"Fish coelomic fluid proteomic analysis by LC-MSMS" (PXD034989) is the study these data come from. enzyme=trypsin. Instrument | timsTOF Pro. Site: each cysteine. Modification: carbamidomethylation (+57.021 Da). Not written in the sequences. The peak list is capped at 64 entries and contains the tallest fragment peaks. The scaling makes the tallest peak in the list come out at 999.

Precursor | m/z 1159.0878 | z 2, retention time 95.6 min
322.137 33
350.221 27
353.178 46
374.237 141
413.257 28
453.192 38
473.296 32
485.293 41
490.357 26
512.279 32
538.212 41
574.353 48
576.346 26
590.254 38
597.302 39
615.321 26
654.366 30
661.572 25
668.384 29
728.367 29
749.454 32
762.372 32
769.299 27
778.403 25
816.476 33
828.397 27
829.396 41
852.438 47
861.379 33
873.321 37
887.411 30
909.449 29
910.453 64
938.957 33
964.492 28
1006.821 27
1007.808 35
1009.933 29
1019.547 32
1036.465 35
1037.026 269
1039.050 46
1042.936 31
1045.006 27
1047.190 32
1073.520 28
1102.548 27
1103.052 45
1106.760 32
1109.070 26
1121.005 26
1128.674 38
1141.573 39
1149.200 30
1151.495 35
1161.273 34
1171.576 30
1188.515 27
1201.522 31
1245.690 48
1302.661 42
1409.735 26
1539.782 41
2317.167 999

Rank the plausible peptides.
LMPVSSFFYVDSQELTVNIK
Assignment confidence: 99%

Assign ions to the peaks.
2317.167 (parent) | 1037.026 (y18 2+) | 374.237 (y3) | 574.353 (y5) | 1103.052 (y19 2+ iso1) | 597.302 (b6-H2O) | 322.137 (int SSF) | 938.957 (y16 2+) | 816.476 (y7) | 762.372 (b7) | 1171.576 (b10) | 909.449 (b8) | 1102.548 (y19 2+) | 615.321 (b6) | 778.403 (y13 2+)